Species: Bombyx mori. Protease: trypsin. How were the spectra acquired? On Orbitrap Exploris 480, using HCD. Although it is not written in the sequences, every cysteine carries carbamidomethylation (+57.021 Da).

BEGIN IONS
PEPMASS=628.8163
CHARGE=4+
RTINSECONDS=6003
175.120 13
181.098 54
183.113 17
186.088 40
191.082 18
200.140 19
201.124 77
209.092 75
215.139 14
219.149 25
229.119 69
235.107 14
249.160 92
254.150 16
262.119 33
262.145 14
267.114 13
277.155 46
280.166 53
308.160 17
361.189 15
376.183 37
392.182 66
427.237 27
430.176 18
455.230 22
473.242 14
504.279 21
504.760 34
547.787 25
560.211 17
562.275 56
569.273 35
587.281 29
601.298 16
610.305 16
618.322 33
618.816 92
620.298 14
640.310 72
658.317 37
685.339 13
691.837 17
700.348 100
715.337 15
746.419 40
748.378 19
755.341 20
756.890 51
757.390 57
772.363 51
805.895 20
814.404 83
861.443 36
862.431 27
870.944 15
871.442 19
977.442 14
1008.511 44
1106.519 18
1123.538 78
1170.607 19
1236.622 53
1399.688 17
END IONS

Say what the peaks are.
- 186.088: int NA
- 201.124: int ID-28
- 209.092: b2-18
- 229.119: int ID
- 249.160: int LY-28
- 262.119: int FN
- 277.155: int LY
- 308.160: b3-18
- 361.189: int VFN
- 376.183: y3
- 392.182: int DLY
- 455.230: b4-18
- 473.242: b4
- 504.279: y4
- 504.760: y8^2
- 562.275: y9^2
- 569.273: b5-18
- 587.281: b5
- 601.298: y5-17
- 610.305: y10-17^2
- 618.322: y5
- 618.816: y10^2
- 640.310: b6-18
- 658.317: b6
- 691.837: y11-17^2
- 700.348: y11^2
- 746.419: y6
- 748.378: y12-17^2
- 755.341: b7-17
- 756.890: y12^2
- 757.390: y12^2+i
- 772.363: b7
- 805.895: y13-17^2
- 814.404: y13^2
- 861.443: y7
- 862.431: y14-17^2
- 870.944: y14^2
- 871.442: y14^2+i
- 1008.511: y8
- 1106.519: y9-17
- 1123.538: y9
- 1236.622: y10
- 1399.688: y11

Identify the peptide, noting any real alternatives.
EPVFNANIDLYLDFDKNKNDK (prob. 99%)